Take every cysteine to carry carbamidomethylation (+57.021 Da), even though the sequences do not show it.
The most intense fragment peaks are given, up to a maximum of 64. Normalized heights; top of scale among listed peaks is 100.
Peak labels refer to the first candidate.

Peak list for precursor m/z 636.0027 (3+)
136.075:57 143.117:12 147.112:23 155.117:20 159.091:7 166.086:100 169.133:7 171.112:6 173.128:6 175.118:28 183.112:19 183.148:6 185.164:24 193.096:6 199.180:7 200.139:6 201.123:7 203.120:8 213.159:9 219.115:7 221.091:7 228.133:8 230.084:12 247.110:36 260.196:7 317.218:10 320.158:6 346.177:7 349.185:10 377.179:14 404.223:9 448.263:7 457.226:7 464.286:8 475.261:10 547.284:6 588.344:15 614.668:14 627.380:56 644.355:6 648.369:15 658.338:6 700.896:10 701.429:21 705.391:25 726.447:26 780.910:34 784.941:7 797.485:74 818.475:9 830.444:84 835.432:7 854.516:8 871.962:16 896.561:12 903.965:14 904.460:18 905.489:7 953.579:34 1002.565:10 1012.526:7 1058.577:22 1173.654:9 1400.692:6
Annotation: y1 +K (147.112); y2 +I (260.196); y3 +G (317.218); y4 +F (464.286); y6 +PS (648.369); y7 +G (705.391); y8 +L (818.475); y10 +PS (1002.565); y12^2 +RE (644.355); y13^2 +L (700.896); y14^2 +C (780.910); y15^2 +V (830.444); y16^2 +M(+15.99) (903.965); b2 +VM(+15.99) (247.110); b3 +V (346.177); y16-64^2 (871.962); b2-64 (183.112); a2 (219.115); parent-64^3 (614.668); y16^2+i (904.460)
Peptide matches:
1) VM(+15.99)VCLREPSLGPSFGIK	99%
Modified residues: oxidation on M2; Elemental formula: C84H140N22O24S2; Monoisotopic mass: 1904.9852 Da; Error: +0.5 ppm; Share of listed intensity explained: 34%; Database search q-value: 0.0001; Measured neutral mass: 1904.986 Da; Order not shown by the fragments: R6-E7, P8-S9, P12-S13
Further peaks fit a co-eluting peptide: VGYGVAVPEIIR/2 at m/z 636.87, with y1 (175.118); b3 (320.158); b4 (377.179); b6 (547.284); y5 (627.380); y6 (726.447); y7 (797.485); y9 (953.579); y11 (1173.654)

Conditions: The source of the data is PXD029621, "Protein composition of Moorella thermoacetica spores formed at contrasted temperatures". Sample organism: Moorella thermoacetica ATCC 39073. Spores lysed by bead beating, proteins given a short SDS-PAGE migration and in-gel trypsin digestion; nanoLC C18 75-min gradient on a Q Exactive Plus, data-dependent HCD, label-free spectral counting. Recorded for this sample: strain: ATCC 39073; material: spores; treatment: sporulation at 55 °C; medium: meat liver agar; extract: total spore protein extract. Enzymatic digestion was performed using trypsin. The peptide ions were fragmented by HCD; the mass spectrometer was Exactive Plus.